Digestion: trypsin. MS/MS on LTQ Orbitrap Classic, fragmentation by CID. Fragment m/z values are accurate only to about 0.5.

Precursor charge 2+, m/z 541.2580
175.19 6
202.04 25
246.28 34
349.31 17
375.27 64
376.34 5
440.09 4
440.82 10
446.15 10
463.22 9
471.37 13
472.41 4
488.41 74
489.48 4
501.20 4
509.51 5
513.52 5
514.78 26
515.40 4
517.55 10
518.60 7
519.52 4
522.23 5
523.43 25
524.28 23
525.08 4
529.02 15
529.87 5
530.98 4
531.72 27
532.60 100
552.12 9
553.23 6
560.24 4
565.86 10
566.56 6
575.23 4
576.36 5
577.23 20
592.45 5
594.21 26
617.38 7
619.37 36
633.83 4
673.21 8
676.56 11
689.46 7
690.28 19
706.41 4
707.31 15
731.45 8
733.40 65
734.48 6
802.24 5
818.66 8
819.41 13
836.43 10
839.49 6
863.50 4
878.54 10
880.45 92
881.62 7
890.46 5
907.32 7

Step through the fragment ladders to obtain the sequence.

The precursor sits at m/z 541.2580 with charge 2+, so the neutral mass is 1080.501 Da.

y series from the C-terminal end, starting value H2O + H+ (19.018):
y1 175.19: +156.17 = R
y2 246.28: +71.09 = A
y3 375.27: +128.99 = E
y4 488.41: +113.14 = L/I
y5 619.37: +130.96 = M
y6 733.40: +114.03 = N
y7 880.45: +147.05 = F
Delta mass, final y ion to intact peptide (MH+): 201.06 = a mass that would fit N + S

Stepping through the b ions from the N-terminus, beginning from a proton (1.007):
b2 202.04: +201.03 = a mass that would fit N + S
b3 349.31: +147.27 = F
b4 463.22: +113.91 = N
b5 594.21: +130.99 = M
b6 707.31: +113.10 = L/I
b7 836.43: +129.12 = E
b8 907.32: +70.89 = A
From: last b ion; to: whole peptide (MH+ - H2O); difference: 156.18 = R

The steps fix [gap 201.03]FNMLEAR, where a mass stands for residues that they leave open. Read L as L or I.

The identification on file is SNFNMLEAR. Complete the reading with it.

SN accounts for the 201.03 gap (calc. 201.075).
Peptide mass: 1080.502 Da (calculated).

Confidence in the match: secure
Annotation: 175.19 -> y1 | 246.28 -> y2 | 375.27 -> y3 | 488.41 -> y4 | 619.37 -> y5 | 733.40 -> y6 | 880.45 -> y7 | 440.82 -> y7^2+ | 202.04 -> b2 | 349.31 -> b3 | 463.22 -> b4 | 594.21 -> b5 | 707.31 -> b6 | 836.43 -> b7 | 907.32 -> b8 | 471.37 -> y4-NH3 | 863.50 -> y7-NH3 | 446.15 -> b4-NH3 | 576.36 -> b5-H2O | 577.23 -> b5-NH3 | 690.28 -> b6-NH3 | 819.41 -> b7-NH3 | 890.46 -> b8-NH3 | 532.60 -> prec-H2O^2+ | 376.34 -> y3 iso1 | 472.41 -> y4-NH3 iso1 | 489.48 -> y4 iso1 | 734.48 -> y6 iso1 | 881.62 -> y7 iso1